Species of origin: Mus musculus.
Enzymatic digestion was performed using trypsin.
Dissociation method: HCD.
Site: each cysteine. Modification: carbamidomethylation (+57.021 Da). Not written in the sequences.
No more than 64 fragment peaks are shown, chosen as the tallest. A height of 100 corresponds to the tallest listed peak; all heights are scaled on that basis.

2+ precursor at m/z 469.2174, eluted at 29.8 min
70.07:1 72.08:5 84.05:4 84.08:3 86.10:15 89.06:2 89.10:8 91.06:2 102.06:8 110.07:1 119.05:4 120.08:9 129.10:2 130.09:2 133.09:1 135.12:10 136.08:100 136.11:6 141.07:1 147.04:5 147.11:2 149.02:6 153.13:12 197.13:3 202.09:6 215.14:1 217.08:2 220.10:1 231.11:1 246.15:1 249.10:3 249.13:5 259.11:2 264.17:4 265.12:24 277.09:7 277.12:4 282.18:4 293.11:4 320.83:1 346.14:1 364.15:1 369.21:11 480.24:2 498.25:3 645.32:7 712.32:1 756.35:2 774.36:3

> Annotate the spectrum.
153.13: y1 +K[+6.0201]; 282.18: y2 +E; 369.21: y3 +S; 498.25: y4 +E; 645.32: y5 +F; 774.36: y6 +E; 293.11: b2 +YE; 135.12: y1-H2O; 136.11: y1-NH3; 264.17: y2-H2O; 480.24: y4-H2O; 756.35: y6-H2O; 265.12: a2; 217.08: internal ES; 249.13: internal EF-CO; 259.11: internal EF-H2O; 277.12: internal EF; 346.14: internal FES-H2O; 364.15: internal FES; 84.05: imm(E-H2O); 102.06: imm(E); 120.08: imm(F); 136.08: imm(Y)

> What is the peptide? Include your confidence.
YEFESEK[+6.0201], 99%